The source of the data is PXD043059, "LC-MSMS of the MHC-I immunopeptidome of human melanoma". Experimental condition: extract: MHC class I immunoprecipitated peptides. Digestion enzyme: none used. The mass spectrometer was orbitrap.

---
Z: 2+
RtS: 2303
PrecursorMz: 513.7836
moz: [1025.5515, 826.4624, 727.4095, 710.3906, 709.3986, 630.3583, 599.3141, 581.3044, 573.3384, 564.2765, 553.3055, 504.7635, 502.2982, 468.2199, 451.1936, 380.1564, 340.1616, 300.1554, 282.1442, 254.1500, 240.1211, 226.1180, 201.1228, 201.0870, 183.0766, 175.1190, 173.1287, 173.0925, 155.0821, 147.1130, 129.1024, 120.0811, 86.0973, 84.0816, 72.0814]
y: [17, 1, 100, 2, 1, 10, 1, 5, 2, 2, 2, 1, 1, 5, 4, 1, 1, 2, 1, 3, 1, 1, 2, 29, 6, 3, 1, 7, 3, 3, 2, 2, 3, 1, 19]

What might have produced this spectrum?
EAVPGANGAIK
Probability correct: 0.99

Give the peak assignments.
y1 = 147.1130, y5 = 502.2982, y6 = 573.3384, y7 = 630.3583, y8 = 727.4095, b2 = 201.0870, b3 = 300.1554, y1-H2O = 129.1024, b2-H2O = 183.0766, b3-H2O = 282.1442, a2 = 173.0925, int(PG) = 155.0821, int(PGA) = 226.1180, int(VPG) = 254.1500, int(PGAN) = 340.1616, int(PGANGA) = 468.2199, imm(V) = 72.0814, imm(K-NH3) = 84.0816, imm(L/I) = 86.0973